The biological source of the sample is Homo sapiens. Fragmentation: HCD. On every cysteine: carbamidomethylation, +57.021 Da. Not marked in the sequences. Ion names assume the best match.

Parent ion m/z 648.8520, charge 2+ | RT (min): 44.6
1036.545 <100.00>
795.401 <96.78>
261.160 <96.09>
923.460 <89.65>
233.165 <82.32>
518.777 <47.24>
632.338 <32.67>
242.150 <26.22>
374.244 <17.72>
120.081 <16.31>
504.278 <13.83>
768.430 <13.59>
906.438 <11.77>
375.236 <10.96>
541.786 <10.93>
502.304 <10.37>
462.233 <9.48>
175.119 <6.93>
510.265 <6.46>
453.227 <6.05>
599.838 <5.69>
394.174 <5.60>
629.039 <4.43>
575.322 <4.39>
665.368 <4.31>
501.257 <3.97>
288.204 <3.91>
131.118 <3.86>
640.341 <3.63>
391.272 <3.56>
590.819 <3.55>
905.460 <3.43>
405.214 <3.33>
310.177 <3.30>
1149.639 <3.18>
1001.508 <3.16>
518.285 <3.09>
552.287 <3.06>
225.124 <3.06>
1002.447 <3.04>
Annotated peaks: 175.119 is y1, 288.204 is y2, 375.236 is y3, 504.278 is y4, 632.338 is y5, 795.401 is y6, 923.460 is y7, 462.233 is y7^2+, 1036.545 is y8, 518.777 is y8^2+, 1149.639 is y9, 575.322 is y9^2+, 261.160 is b2, 374.244 is b3, 502.304 is b4, 665.368 is b5, 906.438 is y7-17, 453.227 is y7-18^2+, 510.265 is y8-17^2+, 233.165 is a2, 640.341 is precursor-17^2+, 242.150 is internal IQ, 405.214 is internal IQY, 120.081 is imm F
Proposed sequence: FIIQYQESLR 0.99
Theoretical neutral mass: 1295.6874 Da
Precursor mass error: +1.6 ppm
Matched intensity: 90%
Bonds covered: 9 of 9